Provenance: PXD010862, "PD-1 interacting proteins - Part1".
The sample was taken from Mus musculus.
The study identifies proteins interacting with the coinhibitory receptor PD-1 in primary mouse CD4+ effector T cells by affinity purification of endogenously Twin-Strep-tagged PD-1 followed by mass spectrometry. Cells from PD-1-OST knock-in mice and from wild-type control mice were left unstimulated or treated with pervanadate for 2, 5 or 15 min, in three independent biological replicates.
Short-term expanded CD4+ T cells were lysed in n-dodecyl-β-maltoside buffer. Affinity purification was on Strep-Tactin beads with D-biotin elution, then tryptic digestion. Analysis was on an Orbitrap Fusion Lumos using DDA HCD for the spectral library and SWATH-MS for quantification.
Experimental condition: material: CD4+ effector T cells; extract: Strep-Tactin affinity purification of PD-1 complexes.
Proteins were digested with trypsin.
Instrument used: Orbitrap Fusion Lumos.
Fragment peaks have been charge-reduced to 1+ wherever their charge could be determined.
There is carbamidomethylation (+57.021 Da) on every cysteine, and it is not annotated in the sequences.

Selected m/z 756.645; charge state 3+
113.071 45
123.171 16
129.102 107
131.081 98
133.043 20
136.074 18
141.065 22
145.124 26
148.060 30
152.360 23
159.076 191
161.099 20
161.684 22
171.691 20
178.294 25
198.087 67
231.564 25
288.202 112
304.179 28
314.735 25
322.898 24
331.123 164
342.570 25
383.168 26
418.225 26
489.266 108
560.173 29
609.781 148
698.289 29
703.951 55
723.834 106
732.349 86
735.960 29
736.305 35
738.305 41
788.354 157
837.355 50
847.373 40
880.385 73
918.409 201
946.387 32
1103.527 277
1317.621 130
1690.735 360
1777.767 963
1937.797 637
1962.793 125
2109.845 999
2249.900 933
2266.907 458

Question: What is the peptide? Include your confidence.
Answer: GTGDCSDEEVDGKADGADAKAAE [secure, 99%]

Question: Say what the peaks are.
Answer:
* 2109.845 = y(21)
* 1777.767 = y(18)
* 1937.797 = y(19)
* 1690.735 = y(17)
* 1103.527 = y(12)
* 918.409 = y(10)
* 159.076 = b(2)
* 331.123 = b(4)
* 788.354 = y(16)++
* 609.781 = y(13)++
* 1317.621 = y(14)
* 489.266 = y(5)
* 723.834 = y(15)++
* 131.081 = a(2)
* 732.349 = y(8)
* 880.385 = y(18)-H2O++
* 198.087 = b(3)-H2O
* 703.951 = y(21)+++
* 837.355 = y(17)-NH3++
* 847.373 = y(9)
* 148.060 = y(1)
* 560.173 = b(6)-H2O
* 418.225 = y(4)
* 141.065 = b(2)-H2O
* 133.043 = C(cam) immonium